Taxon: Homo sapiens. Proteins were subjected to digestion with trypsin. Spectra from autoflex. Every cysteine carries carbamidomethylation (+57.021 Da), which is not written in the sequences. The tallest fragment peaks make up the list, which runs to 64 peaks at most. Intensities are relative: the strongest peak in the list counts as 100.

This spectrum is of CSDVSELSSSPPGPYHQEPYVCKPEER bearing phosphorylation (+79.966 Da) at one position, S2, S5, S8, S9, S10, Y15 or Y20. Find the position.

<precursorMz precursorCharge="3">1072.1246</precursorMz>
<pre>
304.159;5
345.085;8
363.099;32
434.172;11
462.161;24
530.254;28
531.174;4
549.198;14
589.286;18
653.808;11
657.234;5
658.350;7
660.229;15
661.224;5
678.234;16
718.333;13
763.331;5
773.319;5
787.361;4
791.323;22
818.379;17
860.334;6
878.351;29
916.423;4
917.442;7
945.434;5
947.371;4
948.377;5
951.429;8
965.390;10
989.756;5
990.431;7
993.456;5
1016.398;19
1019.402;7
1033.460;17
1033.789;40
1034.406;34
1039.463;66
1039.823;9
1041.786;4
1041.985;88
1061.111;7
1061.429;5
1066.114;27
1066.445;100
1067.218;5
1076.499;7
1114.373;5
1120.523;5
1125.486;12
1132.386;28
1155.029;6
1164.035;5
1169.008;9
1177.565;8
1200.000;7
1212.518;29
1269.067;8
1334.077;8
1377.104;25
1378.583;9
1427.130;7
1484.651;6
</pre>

CSDVSELSSS[Phospho]PPGPYHQEPYVCKPEER, modified at S10. What is seen for b9 at 965.390 and y18^2 at 1125.486 fits S10 and does not fit S9. For b8 at 878.351, b9 at 965.390 and y18^2 at 1125.486, S10 gives a match and placement on S8 gives none. The modification must be on S10, not on S5, to fit b7 at 791.323, b8 at 878.351 and y20^2 at 1212.518.

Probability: 0.99
Labelled peaks:
precursor-NH3^3	1066.445
y17^2	1041.985
precursor-H3PO4^3	1039.463
b10-H3PO4	1034.406
b3	363.099
y20^2	1212.518
b8	878.351
b10	1132.386
y4	530.254
precursor-H2O^3	1066.114
y23^2	1377.104
b4	462.161
b7	791.323
y9^2	589.286
y6	818.379
y17-NH3^2	1033.460
b6	678.234
b6-H2O	660.229
b5	549.198
y18^2	1125.486
a4	434.172
y10^2	653.808
b9	965.390
y19^2	1169.008
y24^3	951.429
y21^2	1269.067
b3-H2O	345.085
y9	1177.565
b18^2	1019.402
y18-H3PO4^2	1076.499
y7	917.442
y5	658.350
b8-H2O	860.334
b7-H2O	773.319
a7	763.331
y16^2	993.456
y2	304.159
b9-H2O isotope	948.377
b10-H2O	1114.373
b9-H2O	947.371
y14^2	916.423